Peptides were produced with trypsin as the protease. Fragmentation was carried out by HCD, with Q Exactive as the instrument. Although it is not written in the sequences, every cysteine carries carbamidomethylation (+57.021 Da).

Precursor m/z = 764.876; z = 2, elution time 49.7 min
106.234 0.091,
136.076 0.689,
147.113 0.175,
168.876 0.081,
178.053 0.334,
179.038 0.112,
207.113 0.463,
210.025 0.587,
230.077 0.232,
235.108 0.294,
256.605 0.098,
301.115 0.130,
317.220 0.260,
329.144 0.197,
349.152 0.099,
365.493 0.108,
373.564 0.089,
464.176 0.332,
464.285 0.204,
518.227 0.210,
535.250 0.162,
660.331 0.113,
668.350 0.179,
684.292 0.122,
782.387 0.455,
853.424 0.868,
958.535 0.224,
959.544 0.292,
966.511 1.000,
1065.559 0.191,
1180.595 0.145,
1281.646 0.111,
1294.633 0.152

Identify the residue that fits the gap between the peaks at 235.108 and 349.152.
Observed 114.044, residue mass 114.043, matched to asparagine (N).

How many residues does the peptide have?
14 amino acid residues.

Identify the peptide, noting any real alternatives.
YANDVIASCAFGLK
How sure: 0.99

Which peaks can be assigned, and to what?
136.08 = immonium Y; 147.11 = y1; 207.11 = a2; 230.08 = internal ND; 235.11 = b2; 301.12 = internal AND; 317.22 = y3; 329.14 = internal NDV; 349.15 = b3; 464.18 = b4; 464.29 = y4; 782.39 = y7; 853.42 = y8; 966.51 = y9; 1065.56 = y10; 1180.60 = y11; 1294.63 = y12

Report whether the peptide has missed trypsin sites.
No site was missed.